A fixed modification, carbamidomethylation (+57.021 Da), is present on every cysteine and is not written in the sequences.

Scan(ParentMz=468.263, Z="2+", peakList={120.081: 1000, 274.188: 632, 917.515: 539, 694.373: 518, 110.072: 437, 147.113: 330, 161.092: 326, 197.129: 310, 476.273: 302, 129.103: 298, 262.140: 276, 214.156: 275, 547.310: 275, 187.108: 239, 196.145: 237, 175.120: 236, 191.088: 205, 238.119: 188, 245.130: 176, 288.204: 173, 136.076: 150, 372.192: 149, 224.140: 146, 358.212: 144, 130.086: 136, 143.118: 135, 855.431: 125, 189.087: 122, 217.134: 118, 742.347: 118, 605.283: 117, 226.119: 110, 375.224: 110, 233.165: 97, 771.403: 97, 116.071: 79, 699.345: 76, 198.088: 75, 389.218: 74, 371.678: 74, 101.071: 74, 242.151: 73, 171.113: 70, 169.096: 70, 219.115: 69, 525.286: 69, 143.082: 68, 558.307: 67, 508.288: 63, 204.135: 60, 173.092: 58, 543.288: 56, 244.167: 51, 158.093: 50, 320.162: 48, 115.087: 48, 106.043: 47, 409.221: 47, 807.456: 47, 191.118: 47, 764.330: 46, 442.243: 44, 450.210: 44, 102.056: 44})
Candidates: {"QLFATLDK": 0.99}
Organism: Streptomyces rimosus; Stretches of unproven order: none
Peak labels: 120.081 [imm F], 694.373 [y6], 147.113 [y1], 476.273 [y4], 129.103 [y1-H2O], 262.140 [y2], 214.156 [a2], 547.310 [y5], 372.192 [b3-NH3], 224.140 [b2-H2O], 130.086 [y1-NH3], 375.224 [y3], 771.403 [b7-H2O], 389.218 [b3], 101.071 [a1], 242.151 [b2], 543.288 [b5-H2O], 320.162 [internal-FAT], 807.456 [y7], 442.243 [b4-H2O]

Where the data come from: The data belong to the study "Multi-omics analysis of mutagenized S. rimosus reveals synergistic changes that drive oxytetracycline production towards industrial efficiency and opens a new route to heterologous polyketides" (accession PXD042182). Taxon: Streptomyces rimosus subsp. rimosus. Recorded for this sample: material: cells. Peptides were produced with trypsin as the protease. MS/MS acquired on Q Exactive HF. Note that fragments of known charge are reported as if singly charged.